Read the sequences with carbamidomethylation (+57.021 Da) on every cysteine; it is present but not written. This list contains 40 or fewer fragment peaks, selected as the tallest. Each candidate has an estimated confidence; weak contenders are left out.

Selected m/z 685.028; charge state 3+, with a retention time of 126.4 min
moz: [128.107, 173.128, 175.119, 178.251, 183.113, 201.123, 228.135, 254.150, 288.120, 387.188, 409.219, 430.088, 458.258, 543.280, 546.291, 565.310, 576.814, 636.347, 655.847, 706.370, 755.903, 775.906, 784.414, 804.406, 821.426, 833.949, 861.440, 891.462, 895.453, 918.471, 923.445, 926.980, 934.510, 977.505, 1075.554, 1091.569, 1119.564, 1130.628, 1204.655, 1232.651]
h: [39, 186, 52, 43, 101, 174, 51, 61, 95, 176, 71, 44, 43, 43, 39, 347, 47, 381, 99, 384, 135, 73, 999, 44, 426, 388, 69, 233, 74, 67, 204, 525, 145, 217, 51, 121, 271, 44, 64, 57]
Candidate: unassigned
Measured neutral mass: 2052.062 Da

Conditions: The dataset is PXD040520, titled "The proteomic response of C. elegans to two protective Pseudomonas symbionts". Sample source (organism): Caenorhabditis elegans. Experimental condition: material: whole body; genotype: wild type; treatment: Escherichia coli OP50 (control); time: 12 h post L4 (young adult); medium: peptone-free medium plates. The protein sample was treated with trypsin for digestion. Tandem mass spectra were obtained on Orbitrap Fusion Lumos by means of HCD fragmentation.